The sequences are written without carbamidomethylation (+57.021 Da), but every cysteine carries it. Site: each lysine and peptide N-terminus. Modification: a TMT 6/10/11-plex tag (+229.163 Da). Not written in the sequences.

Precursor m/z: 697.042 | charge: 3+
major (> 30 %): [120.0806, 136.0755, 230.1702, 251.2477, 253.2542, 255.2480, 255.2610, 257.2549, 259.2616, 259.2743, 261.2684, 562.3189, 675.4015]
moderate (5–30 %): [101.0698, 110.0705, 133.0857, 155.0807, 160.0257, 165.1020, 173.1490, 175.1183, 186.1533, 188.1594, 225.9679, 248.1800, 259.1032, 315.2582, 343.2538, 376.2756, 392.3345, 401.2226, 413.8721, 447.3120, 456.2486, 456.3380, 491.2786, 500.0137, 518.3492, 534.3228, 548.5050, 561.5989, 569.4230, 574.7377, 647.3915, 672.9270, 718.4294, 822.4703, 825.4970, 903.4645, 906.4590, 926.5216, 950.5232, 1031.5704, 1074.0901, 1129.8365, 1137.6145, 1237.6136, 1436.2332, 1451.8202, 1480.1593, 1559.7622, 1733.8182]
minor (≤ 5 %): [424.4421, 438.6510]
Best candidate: FNALFQSGNYAEAAK 0.99
Molecular formula: C90[13C]8H147N21[15N]2O27
Monoisotopic mass: 2088.1046 Da
Explained intensity: 39%
Bonds covered: 10 of 14
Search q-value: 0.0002
Protein match: Clathrin heavy chain (MGAL_10B026917, A0A8B6GYC9)
Position in protein: 374-388
Protein's organism: Mytilus galloprovincialis
Measured neutral mass: 2088.104 Da
Stretches of unproven order: F1-N2, S7-Y10
Annotated peaks: 101.07 [imm. Q] | 120.08 [imm. F] | 136.08 [imm. Y] | 230.17 [intact tag] | 259.10 [internal SGN] | 376.28 [y1] | 447.31 [y2] | 491.28 [b2] | 518.35 [y3] | 534.32 [a3] | 562.32 [b3] | 647.39 [y4] | 675.40 [b4] | 718.43 [y5] | 822.47 [b5] | 950.52 [b6]

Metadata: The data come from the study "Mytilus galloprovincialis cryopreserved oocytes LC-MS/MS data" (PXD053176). Sample source (organism): Mytilus galloprovincialis. The digestion used trypsin. Acquisition was done on LTQ Orbitrap Elite.